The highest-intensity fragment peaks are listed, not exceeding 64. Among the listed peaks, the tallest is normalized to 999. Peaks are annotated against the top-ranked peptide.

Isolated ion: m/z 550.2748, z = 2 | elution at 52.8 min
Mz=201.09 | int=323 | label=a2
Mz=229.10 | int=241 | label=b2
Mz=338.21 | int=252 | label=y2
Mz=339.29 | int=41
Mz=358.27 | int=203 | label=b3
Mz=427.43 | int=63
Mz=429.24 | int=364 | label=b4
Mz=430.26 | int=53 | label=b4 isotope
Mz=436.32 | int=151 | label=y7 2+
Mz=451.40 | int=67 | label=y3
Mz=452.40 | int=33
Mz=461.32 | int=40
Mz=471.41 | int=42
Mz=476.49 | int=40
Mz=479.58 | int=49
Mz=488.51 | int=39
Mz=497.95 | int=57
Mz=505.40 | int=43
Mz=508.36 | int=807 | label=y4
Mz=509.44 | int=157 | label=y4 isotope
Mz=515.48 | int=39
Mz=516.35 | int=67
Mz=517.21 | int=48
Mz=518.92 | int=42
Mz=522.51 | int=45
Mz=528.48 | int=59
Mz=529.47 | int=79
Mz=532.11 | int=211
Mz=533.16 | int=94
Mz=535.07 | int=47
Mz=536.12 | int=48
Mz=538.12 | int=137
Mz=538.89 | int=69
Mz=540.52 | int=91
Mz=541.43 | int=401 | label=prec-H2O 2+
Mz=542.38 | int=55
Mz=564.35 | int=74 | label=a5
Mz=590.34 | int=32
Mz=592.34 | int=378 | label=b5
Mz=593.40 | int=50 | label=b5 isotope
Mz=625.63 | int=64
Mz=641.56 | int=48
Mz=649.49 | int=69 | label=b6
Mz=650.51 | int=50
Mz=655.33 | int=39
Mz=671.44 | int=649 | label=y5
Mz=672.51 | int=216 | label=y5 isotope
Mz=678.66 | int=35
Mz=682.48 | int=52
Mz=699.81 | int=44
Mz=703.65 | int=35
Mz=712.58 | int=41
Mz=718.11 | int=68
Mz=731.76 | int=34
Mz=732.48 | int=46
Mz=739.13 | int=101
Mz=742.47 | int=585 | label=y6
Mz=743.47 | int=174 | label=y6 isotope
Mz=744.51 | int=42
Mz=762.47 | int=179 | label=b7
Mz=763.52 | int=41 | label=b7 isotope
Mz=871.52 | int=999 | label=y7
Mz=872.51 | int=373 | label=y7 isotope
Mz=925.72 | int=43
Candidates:
1. DIEAYGLYR, probability 99%
Monoisotopic mass: 1098.5346 Da | Error: +0.4 ppm | Matched intensity: 74% | Measured neutral mass: 1098.535 Da

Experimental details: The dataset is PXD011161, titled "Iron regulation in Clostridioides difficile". The sample analysed here came from Clostridioides difficile 050-P50-2011. Sample conditions: material: cells (cytoplasmic proteome); genotype: wild type; treatment: high iron; dose: 15 µM iron; time: exponential growth phase; medium: Clostridium difficile minimal medium (CDMM). The digesting enzyme was trypsin. Fragmentation: CID; instrument: LTQ Orbitrap Elite. Fragment masses are of low resolution, good to about 0.5 m/z.